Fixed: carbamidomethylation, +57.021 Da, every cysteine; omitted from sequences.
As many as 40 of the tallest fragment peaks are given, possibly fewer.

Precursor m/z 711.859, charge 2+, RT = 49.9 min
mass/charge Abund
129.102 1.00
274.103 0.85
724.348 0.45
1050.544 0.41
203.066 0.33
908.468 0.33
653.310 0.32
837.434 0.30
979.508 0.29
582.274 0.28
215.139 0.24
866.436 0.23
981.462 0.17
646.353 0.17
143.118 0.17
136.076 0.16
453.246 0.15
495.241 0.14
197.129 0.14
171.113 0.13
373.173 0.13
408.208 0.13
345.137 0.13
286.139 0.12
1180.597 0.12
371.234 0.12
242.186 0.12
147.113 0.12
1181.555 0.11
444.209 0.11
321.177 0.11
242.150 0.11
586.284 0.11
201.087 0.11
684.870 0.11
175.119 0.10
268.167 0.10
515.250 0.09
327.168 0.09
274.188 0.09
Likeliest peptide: SDAVAAALAASSSSSK
Confidence: very strong
Formula: C57H99N17O25
Order not fixed by the main ion series: S1-D2
Peak identities: 129.102 (y1-H2O) | 143.118 (int. AV-CO) | 147.113 (y1) | 171.113 (int. AV) | 203.066 (b2) | 242.150 (int. AVA) | 274.103 (b3) | 286.139 (int. DAV) | 321.177 (y3) | 373.173 (b4) | 408.208 (y4) | 444.209 (b5) | 495.241 (y5) | 515.250 (b6) | 582.274 (y6) | 586.284 (b7) | 653.310 (y7) | 724.348 (y8) | 837.434 (y9) | 908.468 (y10) | 979.508 (y11) | 1050.544 (y12)

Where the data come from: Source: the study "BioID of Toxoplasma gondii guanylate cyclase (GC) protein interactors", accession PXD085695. Taxon: Toxoplasma gondii RH. Recorded for this sample: strain: RH; material: tachyzoites (purified from human foreskin fibroblasts); treatment: biotin 160 µM; time: 18 h; medium: D10 medium on human foreskin fibroblasts; extract: streptavidin pull-down of biotinylated proteins, on-bead trypsin digest. The enzyme used for digestion was trypsin. The experiment used Q Exactive as its mass spectrometer.